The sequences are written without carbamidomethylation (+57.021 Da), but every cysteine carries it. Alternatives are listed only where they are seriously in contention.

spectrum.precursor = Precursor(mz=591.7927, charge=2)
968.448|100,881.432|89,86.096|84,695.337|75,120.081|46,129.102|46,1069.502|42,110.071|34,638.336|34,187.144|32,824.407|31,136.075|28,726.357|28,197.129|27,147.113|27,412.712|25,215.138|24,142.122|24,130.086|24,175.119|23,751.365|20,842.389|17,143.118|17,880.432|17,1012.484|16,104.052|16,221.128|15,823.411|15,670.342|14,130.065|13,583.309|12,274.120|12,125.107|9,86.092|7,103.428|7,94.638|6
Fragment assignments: y(1) +K = 147.113; y(6) = 695.337; y(7) +W = 881.432; y(8) +S = 968.448; y(9) +T = 1069.502; b(2) +LT = 215.138; y(1)-H2O = 129.102; y(1)-NH3 = 130.086; b(2)-H2O = 197.129; a(2) = 187.144; int. SW = 274.120; imm. L/I = 86.096; imm. F = 120.081
Best hit: LTSWGNEFTK
Match confidence: very strong, 99%
Other contenders: none found
Mods: none
Chemical formula: C54H79N13O17
Error: -0.7 ppm
Bonds covered: 5 of 9
Organism: Toxoplasma gondii
Precursor neutral mass: 1181.571 Da

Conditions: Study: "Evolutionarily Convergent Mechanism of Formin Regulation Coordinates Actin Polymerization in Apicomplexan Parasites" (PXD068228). Organism of origin: Toxoplasma gondii ME49. Sample conditions: strain: ME49; extract: in-gel tryptic digest. Cleavage enzyme: trypsin. The instrument in this experiment was Orbitrap Eclipse.